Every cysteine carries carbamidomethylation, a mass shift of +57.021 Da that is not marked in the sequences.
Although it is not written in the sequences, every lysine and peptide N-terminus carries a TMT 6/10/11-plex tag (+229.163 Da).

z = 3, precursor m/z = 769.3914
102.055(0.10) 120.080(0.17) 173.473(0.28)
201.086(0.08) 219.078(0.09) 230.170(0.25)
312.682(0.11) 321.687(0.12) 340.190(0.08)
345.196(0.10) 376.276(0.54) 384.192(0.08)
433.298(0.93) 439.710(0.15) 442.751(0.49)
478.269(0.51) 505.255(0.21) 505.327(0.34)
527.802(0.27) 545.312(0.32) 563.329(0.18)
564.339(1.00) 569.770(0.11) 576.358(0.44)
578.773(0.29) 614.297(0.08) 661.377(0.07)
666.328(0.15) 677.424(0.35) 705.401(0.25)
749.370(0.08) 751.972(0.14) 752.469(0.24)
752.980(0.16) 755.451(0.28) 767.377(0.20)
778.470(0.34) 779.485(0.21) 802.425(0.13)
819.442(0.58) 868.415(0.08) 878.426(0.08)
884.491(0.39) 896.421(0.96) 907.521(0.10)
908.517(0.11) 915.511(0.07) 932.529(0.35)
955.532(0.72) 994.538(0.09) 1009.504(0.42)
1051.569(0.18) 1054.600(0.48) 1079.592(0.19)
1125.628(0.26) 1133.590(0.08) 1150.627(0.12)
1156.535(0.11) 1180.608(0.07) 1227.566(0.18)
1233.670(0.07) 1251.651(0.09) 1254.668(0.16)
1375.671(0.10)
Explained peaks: 896.42 b(6), 819.44 y(5), 376.28 y(1), 576.36 y(3), 1009.50 b(7), 932.53 y(6), 505.33 y(2), 705.40 y(4), 230.17 tag ion, 767.38 b(5), 1079.59 y(7), 1227.57 b(9), 120.08 imm F, 666.33 b(4), 802.43 y(5)-NH3, 1150.63 y(8), 1156.54 b(8), 102.06 imm E, 345.20 b(1), 749.37 b(5)-H2O, 1133.59 y(8)-NH3, 915.51 y(6)-NH3, 1233.67 y(9)-CH4SO
Call: DSSFTEIM[Oxidation]AFLNEAEK (high)
Calculated mass: 2305.1554 Da; Bond coverage: 13 of 15; Species: Chlamydomonas reinhardtii; Observed mass: 2305.152 Da; Residues the ladder does not order: S2-F4

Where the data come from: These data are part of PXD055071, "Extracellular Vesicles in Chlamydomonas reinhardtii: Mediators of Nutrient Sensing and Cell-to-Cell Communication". Organism(s): Chlamydomonas reinhardtii. Conditions of this sample: material: extracellular vesicles from culture medium. Cleavage enzyme: trypsin. Spectra were acquired by HCD fragmentation; the instrument was Orbitrap Fusion.